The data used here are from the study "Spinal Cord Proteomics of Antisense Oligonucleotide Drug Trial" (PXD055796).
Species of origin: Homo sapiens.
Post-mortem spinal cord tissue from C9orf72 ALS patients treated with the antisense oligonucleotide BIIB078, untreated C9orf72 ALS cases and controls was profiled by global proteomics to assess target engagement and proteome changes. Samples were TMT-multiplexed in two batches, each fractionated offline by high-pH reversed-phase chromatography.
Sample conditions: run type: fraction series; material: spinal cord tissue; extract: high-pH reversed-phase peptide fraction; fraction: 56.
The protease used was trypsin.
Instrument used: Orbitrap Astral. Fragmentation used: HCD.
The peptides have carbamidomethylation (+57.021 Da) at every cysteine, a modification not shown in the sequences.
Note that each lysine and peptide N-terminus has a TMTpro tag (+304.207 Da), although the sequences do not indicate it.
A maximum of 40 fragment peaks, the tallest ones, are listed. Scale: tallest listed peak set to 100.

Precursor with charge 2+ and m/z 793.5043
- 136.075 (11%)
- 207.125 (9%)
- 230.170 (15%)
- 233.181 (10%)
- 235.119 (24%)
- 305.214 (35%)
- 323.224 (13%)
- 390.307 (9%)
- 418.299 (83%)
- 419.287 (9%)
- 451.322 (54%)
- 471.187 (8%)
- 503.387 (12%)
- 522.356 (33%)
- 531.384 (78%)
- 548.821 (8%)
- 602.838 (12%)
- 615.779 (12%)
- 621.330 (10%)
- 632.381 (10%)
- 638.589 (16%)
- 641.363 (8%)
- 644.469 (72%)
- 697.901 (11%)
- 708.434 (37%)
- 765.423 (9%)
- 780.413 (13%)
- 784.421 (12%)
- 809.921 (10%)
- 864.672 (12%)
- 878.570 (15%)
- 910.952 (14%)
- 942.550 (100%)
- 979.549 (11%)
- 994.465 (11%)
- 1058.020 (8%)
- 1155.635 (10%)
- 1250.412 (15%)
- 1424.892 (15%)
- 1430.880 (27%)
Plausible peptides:
- LLLPHWAK [near certain, 98%]
Modifications: only the fixed ones | Precursor mass error: -3.8 ppm | Matched intensity: 64% | Backbone bonds with an ion: 6 of 7 | Taxon: Homo sapiens | Stretches of unproven order: P4-H5
Annotated peaks: int(PH-CO) = 207.125, int(PH) = 235.119, tag ion = 305.214, a(1) = 390.307, b(1) = 418.299, y(1) = 451.322, a(2) = 503.387, y(2) = 522.356, b(2) = 531.384, b(3) = 644.469, y(3) = 708.434, b(5) = 878.570, y(5) = 942.550